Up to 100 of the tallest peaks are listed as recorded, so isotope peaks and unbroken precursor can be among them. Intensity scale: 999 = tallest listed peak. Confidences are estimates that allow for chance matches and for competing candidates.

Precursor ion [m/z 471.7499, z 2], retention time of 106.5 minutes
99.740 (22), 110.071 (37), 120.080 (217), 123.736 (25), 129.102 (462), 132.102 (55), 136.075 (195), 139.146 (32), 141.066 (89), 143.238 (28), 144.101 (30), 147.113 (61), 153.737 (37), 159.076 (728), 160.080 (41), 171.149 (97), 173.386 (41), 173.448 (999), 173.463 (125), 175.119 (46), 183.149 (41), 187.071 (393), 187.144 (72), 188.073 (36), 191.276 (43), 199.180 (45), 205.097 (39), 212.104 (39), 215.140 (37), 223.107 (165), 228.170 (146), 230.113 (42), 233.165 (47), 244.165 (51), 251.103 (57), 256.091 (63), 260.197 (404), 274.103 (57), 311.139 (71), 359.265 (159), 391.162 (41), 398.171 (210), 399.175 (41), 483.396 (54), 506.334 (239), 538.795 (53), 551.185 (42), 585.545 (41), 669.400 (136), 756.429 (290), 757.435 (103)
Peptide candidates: {"DASYFVKL": "99%"}
Elemental formula: C45H67N9O13
Precursor error: -0.6 ppm
Explained intensity: 57%
Bond coverage: 6 of 7
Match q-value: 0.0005
Neutral mass: 941.485 Da
Fragment ions: 120.080 -> imm(F), 132.102 -> y1, 136.075 -> imm(Y), 159.076 -> a2, 160.080 -> a2+i, 187.071 -> b2, 188.073 -> b2+i, 223.107 -> SY-CO internal, 228.170 -> VK internal, 251.103 -> SY internal, 256.091 -> b3-H2O, 260.197 -> y2, 274.103 -> b3, 311.139 -> YF internal, 359.265 -> y3, 398.171 -> SYF internal, 399.175 -> SYF internal+i, 506.334 -> y4, 669.400 -> y5, 756.429 -> y6, 757.435 -> y6+i

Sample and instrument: Proteins were cut into peptides with trypsin. Measurements were performed with Orbitrap Fusion as the instrument.